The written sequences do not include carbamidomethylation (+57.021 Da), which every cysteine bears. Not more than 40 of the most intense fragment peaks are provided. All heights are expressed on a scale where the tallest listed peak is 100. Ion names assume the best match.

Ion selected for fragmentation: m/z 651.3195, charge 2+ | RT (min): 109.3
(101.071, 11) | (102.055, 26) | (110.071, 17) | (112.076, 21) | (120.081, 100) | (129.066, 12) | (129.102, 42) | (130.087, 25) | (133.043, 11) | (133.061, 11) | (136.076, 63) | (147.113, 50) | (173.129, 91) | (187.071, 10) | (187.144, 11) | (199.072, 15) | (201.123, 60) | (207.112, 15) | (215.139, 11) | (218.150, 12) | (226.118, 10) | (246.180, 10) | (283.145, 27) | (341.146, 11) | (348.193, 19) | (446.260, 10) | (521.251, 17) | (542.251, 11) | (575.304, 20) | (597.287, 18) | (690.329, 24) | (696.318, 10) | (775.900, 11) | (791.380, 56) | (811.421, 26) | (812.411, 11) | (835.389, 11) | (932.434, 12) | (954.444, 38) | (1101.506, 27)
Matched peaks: [(147.113, "y1 +K"), (218.150, "y2 +A"), (446.260, "y4 +EV"), (575.304, "y5 +E"), (690.329, "y6 +N[+0.9840]"), (791.380, "y7 +T"), (954.444, "y8 +Y"), (1101.506, "y9 +F"), (201.123, "b2 +SL"), (348.193, "b3 +F"), (129.102, "y1-H2O"), (130.087, "y1-NH3"), (542.251, "y9-H2O++"), (173.129, "a2"), (102.055, "immonium E"), (120.081, "immonium F"), (136.076, "immonium Y")]
Rank 1: SLFYTN[+0.9840]EEVAK
Certainty: very strong
Also possible: none
Mods: deamidation on N6; Source protein: Matrin-3 (MATR3, P43243); Position in protein: 807-817; Taxon: Homo sapiens; Precursor neutral mass: 1300.624 Da; Stretches of unproven order: S1-L2, E8-V9

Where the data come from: The sample under study is from Homo sapiens. The sample: material: colorectal tissue, microdissected cells (FFPE); clinical group: cancer. Fragmented using HCD.